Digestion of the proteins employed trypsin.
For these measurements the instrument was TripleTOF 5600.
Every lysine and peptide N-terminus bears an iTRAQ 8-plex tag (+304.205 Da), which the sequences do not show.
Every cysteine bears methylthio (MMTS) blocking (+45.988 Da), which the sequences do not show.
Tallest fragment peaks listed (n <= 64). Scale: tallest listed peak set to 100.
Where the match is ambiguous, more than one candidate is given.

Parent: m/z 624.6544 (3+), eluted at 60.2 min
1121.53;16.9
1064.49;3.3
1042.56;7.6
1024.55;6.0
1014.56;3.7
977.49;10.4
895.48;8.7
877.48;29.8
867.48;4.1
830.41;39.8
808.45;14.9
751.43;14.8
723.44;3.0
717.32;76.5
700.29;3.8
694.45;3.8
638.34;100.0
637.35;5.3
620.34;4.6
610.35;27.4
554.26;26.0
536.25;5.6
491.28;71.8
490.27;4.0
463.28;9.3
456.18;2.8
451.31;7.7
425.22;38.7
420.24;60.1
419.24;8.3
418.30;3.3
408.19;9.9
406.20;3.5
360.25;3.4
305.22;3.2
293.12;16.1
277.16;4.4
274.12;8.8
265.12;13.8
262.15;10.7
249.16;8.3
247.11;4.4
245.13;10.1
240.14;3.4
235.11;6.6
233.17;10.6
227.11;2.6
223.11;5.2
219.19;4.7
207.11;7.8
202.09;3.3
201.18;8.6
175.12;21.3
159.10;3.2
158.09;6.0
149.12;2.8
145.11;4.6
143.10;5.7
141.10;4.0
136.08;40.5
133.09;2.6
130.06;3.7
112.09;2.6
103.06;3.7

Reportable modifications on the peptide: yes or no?
None.

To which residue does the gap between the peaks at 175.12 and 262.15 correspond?
The observed gap, 87.03, agrees with the residue mass of serine (S), 87.03.

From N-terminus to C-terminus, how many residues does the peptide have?
Residue count: 13.

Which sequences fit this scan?
1) DAFLGSFLYEYSR: confident

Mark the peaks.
{"175.12": "y1 +R", "262.15": "y2 +S", "425.22": "y3 +Y", "554.26": "y4 +E", "717.32": "y5 +Y", "830.41": "y6 +L", "977.49": "y7 +F", "1064.49": "y8 +S", "1121.53": "y9 +G", "420.24": "b1 +D", "491.28": "b2 +A", "638.34": "b3 +F", "751.43": "b4 +L", "808.45": "b5 +G", "895.48": "b6 +S", "1042.56": "b7 +F", "158.09": "y1-NH3", "245.13": "y2-NH3", "408.19": "y3-NH3", "536.25": "y4-H2O", "700.29": "y5-NH3", "620.34": "b3-H2O", "877.48": "b6-H2O", "1024.55": "b7-H2O", "463.28": "a2", "610.35": "a3", "723.44": "a4", "1014.56": "a7", "207.11": "SF-CO internal", "235.11": "SF internal", "249.16": "LY-CO internal", "265.12": "YE-CO internal", "277.16": "LY internal", "293.12": "YE internal", "406.20": "LYE internal", "456.18": "YEY internal", "112.09": "R-NH3 immonium", "136.08": "Y immonium", "305.22": "tag ion"}

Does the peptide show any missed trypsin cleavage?
No missed cleavages.

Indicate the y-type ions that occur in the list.
y1, y2, y3, y4, y5, y6, y7, y8 and y9.